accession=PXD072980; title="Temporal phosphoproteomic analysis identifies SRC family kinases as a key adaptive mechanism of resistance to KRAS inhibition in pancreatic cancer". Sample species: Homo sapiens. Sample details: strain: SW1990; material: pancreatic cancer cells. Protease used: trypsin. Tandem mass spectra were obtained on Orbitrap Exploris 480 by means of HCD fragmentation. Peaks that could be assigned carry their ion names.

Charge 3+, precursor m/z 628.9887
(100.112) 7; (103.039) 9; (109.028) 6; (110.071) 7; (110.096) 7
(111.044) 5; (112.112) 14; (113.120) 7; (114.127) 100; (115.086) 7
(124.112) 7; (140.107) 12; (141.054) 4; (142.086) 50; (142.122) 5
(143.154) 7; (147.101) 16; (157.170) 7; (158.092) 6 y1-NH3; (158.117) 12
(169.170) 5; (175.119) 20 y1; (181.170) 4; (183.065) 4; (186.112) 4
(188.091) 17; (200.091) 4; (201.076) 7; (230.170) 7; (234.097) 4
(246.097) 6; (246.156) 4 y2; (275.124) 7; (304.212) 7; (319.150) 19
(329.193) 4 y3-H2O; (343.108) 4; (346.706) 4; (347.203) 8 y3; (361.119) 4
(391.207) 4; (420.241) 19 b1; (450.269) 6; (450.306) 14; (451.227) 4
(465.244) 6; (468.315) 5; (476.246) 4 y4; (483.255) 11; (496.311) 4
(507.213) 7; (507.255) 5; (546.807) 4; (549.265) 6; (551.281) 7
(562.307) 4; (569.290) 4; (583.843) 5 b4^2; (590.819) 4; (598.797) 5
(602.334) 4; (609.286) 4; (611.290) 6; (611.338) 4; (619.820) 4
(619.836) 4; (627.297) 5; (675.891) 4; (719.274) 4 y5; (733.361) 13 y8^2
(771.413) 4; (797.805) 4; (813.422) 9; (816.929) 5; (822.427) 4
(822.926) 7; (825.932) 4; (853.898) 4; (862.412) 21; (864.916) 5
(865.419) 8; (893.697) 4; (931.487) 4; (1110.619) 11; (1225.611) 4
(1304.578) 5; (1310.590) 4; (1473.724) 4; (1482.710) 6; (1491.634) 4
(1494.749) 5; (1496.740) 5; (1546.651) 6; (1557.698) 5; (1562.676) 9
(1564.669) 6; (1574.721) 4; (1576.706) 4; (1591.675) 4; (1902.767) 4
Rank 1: (tmtpro)-DWQK(tmtpro)Y(ph)ETAR (good)
Modifications: a TMTpro tag on the N-terminus, a TMTpro tag on K4 and phosphorylation on Y5
Molecular formula: C69[13C]14H128N17[15N]4O26P
Share of listed intensity explained: 11%
Protein: DNA topoisomerase 1 (TOP1, P11387)
Organism: Homo sapiens
Observed mass: 1883.944 Da
Order taken from the database: W2-K4